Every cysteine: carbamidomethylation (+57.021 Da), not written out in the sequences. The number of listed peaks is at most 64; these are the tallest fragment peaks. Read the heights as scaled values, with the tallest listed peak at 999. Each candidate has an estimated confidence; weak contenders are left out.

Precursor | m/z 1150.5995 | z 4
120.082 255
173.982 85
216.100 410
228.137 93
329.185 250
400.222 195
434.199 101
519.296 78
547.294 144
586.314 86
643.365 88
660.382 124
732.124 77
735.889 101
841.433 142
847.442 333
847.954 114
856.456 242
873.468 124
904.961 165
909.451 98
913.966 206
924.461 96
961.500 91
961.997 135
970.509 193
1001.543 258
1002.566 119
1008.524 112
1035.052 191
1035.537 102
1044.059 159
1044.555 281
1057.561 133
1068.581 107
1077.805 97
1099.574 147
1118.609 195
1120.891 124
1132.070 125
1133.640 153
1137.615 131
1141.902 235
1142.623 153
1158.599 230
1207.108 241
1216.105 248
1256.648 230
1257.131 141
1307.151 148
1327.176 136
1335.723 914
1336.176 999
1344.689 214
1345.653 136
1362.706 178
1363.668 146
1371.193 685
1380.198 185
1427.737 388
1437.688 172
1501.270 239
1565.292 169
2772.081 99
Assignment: no confident match
Neutral mass: 4598.369 Da

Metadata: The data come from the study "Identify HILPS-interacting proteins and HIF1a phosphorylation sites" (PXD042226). Sample from Homo sapiens. Sample details: material: RNA pull-down eluate; treatment: bait: biotinylated sense HILPS RNA. Proteins were digested with trypsin. Fragment spectra were generated by HCD and measured on Q Exactive.